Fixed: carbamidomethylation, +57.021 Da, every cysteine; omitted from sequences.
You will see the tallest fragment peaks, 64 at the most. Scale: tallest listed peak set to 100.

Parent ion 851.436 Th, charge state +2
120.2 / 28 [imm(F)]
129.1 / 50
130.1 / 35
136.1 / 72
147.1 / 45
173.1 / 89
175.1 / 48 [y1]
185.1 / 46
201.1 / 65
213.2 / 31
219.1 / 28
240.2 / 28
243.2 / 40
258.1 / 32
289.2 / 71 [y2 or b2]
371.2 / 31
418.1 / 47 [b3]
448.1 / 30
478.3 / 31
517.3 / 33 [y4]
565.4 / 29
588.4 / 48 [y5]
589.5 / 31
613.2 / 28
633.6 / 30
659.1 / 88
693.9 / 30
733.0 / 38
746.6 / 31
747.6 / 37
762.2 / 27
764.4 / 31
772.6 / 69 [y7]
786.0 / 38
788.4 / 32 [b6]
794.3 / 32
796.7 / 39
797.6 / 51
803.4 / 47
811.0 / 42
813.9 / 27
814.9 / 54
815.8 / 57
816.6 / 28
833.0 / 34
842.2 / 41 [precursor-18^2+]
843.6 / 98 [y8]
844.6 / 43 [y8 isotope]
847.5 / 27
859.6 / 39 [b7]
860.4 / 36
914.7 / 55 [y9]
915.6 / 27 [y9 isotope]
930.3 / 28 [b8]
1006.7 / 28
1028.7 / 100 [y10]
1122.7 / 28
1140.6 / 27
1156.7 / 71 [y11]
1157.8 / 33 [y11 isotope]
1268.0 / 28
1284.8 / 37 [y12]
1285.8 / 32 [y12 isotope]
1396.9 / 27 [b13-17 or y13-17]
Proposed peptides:
#1 (fo)-FLEQQNAALAAEVNR - more likely than not, 70%
Precursor neutral mass: 1700.857 Da

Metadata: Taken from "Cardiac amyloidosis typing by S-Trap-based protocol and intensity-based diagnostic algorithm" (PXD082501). The sample material stems from Homo sapiens. Sample details: material: endomyocardial biopsy, amyloid-rich microdissected area; clinical group: cardiac amyloidosis; extract: S-Trap tryptic digest. The digesting enzyme was trypsin. Mass spectrometer: Orbitrap Fusion. Fragmentation method: HCD. Low-resolution MS/MS; allow 0.5 m/z on fragment masses.